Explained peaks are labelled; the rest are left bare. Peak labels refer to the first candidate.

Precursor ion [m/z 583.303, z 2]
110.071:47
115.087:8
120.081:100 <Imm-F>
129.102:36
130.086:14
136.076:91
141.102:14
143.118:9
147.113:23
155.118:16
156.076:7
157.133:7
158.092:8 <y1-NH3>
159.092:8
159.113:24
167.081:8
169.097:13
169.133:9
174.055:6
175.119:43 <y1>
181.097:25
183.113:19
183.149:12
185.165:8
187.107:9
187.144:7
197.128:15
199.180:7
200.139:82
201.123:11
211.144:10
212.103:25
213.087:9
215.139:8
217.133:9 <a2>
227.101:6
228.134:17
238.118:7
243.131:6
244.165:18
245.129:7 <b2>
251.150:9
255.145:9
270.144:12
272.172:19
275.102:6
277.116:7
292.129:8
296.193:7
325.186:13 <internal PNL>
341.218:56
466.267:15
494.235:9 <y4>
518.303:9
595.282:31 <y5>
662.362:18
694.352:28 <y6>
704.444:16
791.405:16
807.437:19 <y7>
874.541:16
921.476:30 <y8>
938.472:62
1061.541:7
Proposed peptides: {"FPNLVTGFDR": 0.98}
Calculated monoisotopic mass: 1164.5928 Da; Share of listed intensity explained: 24%; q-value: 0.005; Precursor neutral mass: 1164.591 Da

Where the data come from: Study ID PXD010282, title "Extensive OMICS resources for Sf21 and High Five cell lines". The study's record names Spodoptera frugiperda and Trichoplusia ni. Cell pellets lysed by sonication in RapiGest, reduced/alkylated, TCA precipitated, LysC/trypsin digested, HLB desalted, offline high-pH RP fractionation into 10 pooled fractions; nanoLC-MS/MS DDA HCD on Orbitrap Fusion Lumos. Conditions of this sample: strain: Sf21; material: cells; extract: tryptic peptides, high pH reversed-phase prefractionated; method: MaxQuant Andromeda peak list, HCD FTMS. Cleaved with trypsin. Fragment peaks have been charge-reduced to 1+ wherever their charge could be determined.